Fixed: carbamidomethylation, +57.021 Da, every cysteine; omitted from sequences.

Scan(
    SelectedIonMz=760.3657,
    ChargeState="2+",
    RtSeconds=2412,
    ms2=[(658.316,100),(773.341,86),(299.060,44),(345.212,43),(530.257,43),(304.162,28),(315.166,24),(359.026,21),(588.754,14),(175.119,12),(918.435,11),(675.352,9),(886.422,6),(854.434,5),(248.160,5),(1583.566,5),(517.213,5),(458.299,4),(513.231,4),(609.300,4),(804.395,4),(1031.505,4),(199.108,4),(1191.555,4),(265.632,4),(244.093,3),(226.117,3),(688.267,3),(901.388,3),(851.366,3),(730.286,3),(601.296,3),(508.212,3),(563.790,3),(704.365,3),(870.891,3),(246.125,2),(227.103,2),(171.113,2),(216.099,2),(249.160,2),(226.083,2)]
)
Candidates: {"LGGTCLNEGCIPTK": 0.99}
Mods: only the fixed ones | Bond coverage: 9 of 13 | Order taken from the database: L1-G2, G3-T4, G9-C10, T13-K14
Fragment assignments: 171.113 -> b2+ | 216.099 -> int(GGT) | 248.160 -> y2+ | 345.212 -> y3+ | 458.299 -> y4+ | 601.296 -> y5-NH3+ | 658.316 -> y6-NH3+ | 675.352 -> y6+ | 804.395 -> y7+ | 918.435 -> y8+ | 1031.505 -> y9+ | 1191.555 -> y10+

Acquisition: Proteolytic enzyme: trypsin.